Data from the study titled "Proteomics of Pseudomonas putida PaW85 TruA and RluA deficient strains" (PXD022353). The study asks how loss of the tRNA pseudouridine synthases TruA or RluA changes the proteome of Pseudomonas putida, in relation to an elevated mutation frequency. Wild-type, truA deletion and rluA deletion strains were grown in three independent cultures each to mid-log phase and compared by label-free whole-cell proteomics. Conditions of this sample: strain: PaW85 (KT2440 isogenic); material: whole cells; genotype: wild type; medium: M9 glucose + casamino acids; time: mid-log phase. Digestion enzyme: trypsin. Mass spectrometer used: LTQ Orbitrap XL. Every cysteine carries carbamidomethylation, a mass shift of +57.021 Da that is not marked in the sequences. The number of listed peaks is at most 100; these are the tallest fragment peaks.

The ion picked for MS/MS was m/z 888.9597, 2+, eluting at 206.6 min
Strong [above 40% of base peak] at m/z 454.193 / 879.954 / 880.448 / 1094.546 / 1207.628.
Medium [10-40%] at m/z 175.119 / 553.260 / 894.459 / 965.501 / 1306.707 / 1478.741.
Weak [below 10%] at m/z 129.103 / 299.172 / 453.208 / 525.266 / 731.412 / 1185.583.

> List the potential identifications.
{"QGLGDVIEAYEEVAKR": "high, 99%"}

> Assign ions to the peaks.
  175.119 y1
  299.172 b3
  453.208 b5-H2O
  454.193 b5-NH3
  553.260 b6-NH3
  731.412 y6
  879.954 precursor-H2O^2
  880.448 precursor-NH3^2
  894.459 y7
  965.501 y8
  1094.546 y9
  1207.628 y10
  1306.707 y11
  1478.741 y13

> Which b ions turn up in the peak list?
b3.

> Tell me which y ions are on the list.
y1, y6, y7, y8, y9, y10, y11 and y13.

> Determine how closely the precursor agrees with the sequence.
Calculated m/z: 888.9600; error: -0.3 ppm.

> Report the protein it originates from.
Phosphoribosylaminoimidazole-succinocarboxamide synthase (purC, Q88NG9), residues 216 to 231.